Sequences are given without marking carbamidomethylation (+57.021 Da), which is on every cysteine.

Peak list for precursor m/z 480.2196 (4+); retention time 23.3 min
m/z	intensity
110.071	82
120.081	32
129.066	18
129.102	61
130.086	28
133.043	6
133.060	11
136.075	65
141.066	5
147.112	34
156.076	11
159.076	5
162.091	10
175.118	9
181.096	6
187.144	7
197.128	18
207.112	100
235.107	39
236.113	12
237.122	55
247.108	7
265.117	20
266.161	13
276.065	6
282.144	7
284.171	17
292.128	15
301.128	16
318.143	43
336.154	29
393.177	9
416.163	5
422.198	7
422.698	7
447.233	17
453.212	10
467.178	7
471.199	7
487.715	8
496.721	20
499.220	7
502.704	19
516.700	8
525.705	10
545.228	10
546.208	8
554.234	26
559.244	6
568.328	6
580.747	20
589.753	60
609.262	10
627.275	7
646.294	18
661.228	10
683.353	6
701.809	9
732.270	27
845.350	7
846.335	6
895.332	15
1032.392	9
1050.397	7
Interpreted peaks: {"207.11": "a2", "110.07": "imm H", "136.08": "imm Y", "129.10": "y1-H2O", "589.75": "y9 2+", "237.12": "internal TY-CO", "318.14": "b3-H2O", "235.11": "b2", "147.11": "y1", "120.08": "imm F", "336.15": "b3", "130.09": "y1-NH3", "554.23": "y8 2+", "580.75": "y9-H2O 2+", "265.12": "internal TY", "496.72": "y7 2+", "646.29": "y10 2+", "447.23": "y3", "284.17": "y2", "301.13": "internal YH", "292.13": "internal YQ", "266.16": "y2-H2O", "609.26": "b5-H2O", "545.23": "y4-NH3", "393.18": "internal TYQ", "701.81": "y11-NH3 2+", "487.72": "y7-H2O 2+", "546.21": "internal DCNR", "627.28": "b5", "499.22": "b4", "247.11": "internal TY-H2O", "276.07": "internal DC", "133.04": "imm C(cam)"}
Interpretation: SFTYQIADCNRDYHK (prob. 99%)
Modifications: only the fixed ones | Molecular formula: C83H120N24O27S | Calculated monoisotopic mass: 1916.8475 Da | Error: +0.9 ppm | Explained intensity: 75% | Bonds covered: 10 of 14 | Order not fixed by the main ion series: S1-F2, C9-D12

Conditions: The sample under study is from Homo sapiens. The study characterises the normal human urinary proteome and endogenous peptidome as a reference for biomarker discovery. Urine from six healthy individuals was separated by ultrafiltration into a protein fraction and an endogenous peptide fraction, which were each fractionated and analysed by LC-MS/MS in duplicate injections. Conditions of this sample: material: urine; clinical group: healthy; extract: protein fraction (ultrafiltration retentate, digested); fraction: fraction 7-9; method: LC-MS/MS, Q Exactive. Spectra were acquired by HCD fragmentation.